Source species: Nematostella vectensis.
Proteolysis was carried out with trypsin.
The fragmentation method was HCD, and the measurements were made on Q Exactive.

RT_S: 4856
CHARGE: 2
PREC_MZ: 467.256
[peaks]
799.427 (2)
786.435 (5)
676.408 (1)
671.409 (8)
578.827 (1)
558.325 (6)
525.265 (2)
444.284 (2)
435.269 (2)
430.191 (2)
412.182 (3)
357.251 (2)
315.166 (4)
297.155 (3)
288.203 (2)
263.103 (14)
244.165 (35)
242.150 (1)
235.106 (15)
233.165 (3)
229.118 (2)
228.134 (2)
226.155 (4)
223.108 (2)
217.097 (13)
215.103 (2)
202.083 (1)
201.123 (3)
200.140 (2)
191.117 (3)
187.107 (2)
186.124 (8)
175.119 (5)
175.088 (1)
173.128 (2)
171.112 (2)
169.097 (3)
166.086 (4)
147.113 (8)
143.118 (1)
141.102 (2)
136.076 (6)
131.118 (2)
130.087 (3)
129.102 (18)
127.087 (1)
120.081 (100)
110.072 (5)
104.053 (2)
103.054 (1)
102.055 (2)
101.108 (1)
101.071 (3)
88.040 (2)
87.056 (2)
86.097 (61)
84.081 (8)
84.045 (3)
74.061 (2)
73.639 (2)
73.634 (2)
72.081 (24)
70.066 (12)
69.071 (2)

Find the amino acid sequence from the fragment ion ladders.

Precursor (2+) at m/z 467.256: neutral mass 932.497 Da.

y ions in order from the C-terminus, measured from water plus a proton (19.018):
y1 147.113: +128.095 = K
y2 244.165: +97.052 = P
y3 357.251: +113.086 = L/I
y4 444.284: +87.033 = S
y5 558.325: +114.041 = N
y6 671.409: +113.084 = L/I
y7 786.435: +115.026 = D
The whole peptide (MH+) lies 147.07 above the last y ion, matching F

The spectrum matches FDINSLPK, whose calculated mass is 932.497 Da. These steps cannot tell L from I.

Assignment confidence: 99%
Assigned peaks:
147.113,y1
244.165,y2
357.251,y3
444.284,y4
558.325,y5
671.409,y6
786.435,y7
263.103,b2
129.102,y1-H2O
130.087,y1-NH3
226.155,y2-H2O
235.106,a2
173.128,int. SL-CO
200.140,int. IN-CO
201.123,int. SL
202.083,int. NS
228.134,int. IN
229.118,int. DI
297.155,int. INS-H2O
315.166,int. INS
430.191,int. DINS
70.066,imm P
84.081,imm K-NH3
86.097,imm L/I
87.056,imm N
88.040,imm D
101.108,imm K
120.081,imm F